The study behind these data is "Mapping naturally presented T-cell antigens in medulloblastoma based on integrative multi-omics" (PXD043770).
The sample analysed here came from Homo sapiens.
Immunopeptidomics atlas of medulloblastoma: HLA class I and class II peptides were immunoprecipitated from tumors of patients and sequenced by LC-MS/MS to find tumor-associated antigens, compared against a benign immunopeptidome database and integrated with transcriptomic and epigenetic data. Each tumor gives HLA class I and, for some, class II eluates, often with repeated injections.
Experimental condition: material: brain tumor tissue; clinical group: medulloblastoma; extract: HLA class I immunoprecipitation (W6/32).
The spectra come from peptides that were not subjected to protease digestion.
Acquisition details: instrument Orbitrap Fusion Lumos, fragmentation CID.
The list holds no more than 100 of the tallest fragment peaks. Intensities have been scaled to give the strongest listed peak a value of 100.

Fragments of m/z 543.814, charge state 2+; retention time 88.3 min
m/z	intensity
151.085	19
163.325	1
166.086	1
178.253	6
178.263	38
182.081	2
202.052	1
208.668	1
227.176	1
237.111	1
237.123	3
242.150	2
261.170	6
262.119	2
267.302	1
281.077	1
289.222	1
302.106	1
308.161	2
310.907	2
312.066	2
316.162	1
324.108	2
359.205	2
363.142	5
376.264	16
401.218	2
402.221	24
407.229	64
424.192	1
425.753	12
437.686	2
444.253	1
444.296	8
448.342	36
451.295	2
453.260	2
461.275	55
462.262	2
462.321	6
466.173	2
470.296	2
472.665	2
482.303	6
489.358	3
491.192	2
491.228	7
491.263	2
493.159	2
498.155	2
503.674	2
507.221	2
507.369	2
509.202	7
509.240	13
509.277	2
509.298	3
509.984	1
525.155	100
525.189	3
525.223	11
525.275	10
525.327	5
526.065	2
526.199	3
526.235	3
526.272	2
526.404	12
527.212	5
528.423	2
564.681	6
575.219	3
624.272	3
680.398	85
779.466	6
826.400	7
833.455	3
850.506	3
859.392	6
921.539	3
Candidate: QEPLLVVAAF
Estimated probability: 80%
Not ruled out: none close
Fragment matches: 166.086 [y_1], 237.123 [y_2], 242.150 [int(VAA)], 308.161 [y_3], 407.229 [y_4], 680.398 [b_6], 779.466 [b_7], 850.506 [b_8], 921.539 [b_9]